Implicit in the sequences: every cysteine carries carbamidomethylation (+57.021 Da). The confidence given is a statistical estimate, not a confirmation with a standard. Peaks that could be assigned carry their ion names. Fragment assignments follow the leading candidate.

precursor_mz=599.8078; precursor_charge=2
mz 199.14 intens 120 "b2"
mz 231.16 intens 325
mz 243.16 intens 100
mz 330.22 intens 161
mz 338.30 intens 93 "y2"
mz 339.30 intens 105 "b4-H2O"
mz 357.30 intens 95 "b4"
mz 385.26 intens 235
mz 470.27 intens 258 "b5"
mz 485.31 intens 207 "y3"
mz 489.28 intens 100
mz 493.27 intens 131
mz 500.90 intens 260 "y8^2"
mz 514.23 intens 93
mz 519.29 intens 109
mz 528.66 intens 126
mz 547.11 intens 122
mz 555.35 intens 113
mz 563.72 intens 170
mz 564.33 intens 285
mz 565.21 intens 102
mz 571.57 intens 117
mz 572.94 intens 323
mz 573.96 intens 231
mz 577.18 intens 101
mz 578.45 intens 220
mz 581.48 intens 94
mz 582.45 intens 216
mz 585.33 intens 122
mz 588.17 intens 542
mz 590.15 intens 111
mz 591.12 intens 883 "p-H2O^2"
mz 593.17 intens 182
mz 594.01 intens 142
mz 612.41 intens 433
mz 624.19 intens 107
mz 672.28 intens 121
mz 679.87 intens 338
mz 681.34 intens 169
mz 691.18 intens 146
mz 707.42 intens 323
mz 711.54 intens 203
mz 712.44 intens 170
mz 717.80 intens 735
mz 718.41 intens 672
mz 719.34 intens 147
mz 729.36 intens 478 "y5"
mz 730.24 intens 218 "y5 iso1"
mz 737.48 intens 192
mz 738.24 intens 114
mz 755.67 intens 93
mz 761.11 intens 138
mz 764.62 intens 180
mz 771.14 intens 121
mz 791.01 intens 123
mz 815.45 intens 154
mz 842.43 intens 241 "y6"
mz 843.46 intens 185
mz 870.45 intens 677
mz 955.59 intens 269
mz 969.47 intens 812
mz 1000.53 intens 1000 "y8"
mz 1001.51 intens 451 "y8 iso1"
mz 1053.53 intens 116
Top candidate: VVSAIEDFYR (0.99)
Modified residues: none | Intensity explained: 28% | Bond coverage: 5 of 9 | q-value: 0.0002 | Observed mass: 1197.601 Da | Residues whose order the peaks leave open: S3-A4, E6-D7, Y9-R10

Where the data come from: organism=Eubacterium limosum. Recorded for this sample: strain: ATCC 8486; material: cells; medium: defined medium with 50 mM proline betaine; treatment: growth substrate proline betaine. The proteins underwent trypsin digestion. Note that the instrument was Orbitrap Fusion. MS2 resolution: low (0.5 m/z tolerance).